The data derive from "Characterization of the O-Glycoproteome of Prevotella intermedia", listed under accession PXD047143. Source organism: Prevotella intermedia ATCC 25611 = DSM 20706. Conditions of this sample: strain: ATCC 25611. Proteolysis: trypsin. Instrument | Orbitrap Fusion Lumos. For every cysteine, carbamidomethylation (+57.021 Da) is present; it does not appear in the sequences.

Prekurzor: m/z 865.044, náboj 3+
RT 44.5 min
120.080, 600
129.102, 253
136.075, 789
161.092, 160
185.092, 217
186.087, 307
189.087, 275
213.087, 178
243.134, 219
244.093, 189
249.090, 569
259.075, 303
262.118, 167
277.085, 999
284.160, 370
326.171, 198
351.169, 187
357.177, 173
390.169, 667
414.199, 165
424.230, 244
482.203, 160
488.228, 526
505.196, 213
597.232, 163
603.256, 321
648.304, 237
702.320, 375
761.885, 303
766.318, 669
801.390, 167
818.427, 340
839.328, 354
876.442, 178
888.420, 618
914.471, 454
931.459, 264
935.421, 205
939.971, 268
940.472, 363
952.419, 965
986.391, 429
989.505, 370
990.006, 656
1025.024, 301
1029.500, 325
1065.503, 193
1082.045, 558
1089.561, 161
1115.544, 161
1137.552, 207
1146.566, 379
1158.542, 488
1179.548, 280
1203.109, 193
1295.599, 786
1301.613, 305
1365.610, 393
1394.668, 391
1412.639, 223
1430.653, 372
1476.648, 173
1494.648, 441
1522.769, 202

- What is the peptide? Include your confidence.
  M[Oxidation]ELDGYNFIEGENLSVYDHM[Oxidation]GK [firm]

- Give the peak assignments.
  - imm F, 120.080
- y1-H2O, 129.102
- imm Y, 136.075
- b2-CH4SO, 213.087
- internal-EL, 243.134
- internal-EN, 244.093
- a2, 249.090
- b2-H2O, 259.075
- internal-NF, 262.118
- b2, 277.085
- b3-CH4SO, 326.171
- y3, 351.169
- internal-ENL, 357.177
- b3, 390.169
- internal-GENL, 414.199
- y4-CH4SO, 424.230
- internal-GYNF, 482.203
- y4, 488.228
- b4, 505.196
- y5, 603.256
- y6-CH4SO, 702.320
- y6, 766.318
- y7-CH4SO, 801.390
- b7, 839.328
- y8-CH4SO, 888.420
- y8, 952.419
- b8, 986.391
- y9, 1065.503
- y10-CH4SO, 1115.544
- y10, 1179.548
- y12-CH4SO, 1301.613
- y12, 1365.610
- y13-CH4SO, 1430.653
- y13-H2O, 1476.648
- y13, 1494.648
Probably mixed in: TSIENAVQDIKVHEDGTITFGYR (3+, m/z 865.10): b2 189.087, y8 914.471, y9 1029.500, y10 1158.542, y11 1295.599, y12 1394.668, y13 1522.769